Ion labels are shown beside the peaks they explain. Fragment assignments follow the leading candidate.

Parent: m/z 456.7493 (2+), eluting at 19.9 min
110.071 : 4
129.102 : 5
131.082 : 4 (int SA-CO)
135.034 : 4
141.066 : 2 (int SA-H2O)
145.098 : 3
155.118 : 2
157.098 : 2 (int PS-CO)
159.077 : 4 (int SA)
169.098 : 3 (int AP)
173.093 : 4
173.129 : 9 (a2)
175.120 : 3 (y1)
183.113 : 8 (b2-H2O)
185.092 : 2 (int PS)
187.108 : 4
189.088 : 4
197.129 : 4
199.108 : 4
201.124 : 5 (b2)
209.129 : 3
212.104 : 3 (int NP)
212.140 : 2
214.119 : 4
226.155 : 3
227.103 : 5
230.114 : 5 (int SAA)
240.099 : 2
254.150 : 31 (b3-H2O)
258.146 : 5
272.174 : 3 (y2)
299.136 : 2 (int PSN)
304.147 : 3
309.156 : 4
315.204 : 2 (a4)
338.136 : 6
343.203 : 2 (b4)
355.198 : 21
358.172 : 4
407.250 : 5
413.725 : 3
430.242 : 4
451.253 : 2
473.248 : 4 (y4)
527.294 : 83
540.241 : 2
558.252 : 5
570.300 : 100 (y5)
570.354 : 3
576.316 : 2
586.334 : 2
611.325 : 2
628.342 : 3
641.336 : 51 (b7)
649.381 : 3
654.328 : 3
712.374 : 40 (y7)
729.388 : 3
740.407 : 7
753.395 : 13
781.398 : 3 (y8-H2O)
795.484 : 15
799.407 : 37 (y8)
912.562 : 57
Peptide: LSAAPSNPR
Est. probability: 0.99
Calculated monoisotopic mass: 911.4825 Da
Matched intensity: 51%
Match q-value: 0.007
Observed mass: 911.484 Da
Order taken from the database: S6-N7

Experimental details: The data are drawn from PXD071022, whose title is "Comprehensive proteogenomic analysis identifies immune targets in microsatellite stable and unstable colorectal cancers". This sample is of Homo sapiens origin. Take into account that no protease digestion was applied to these peptides. Analysis was carried out on Orbitrap Ascend.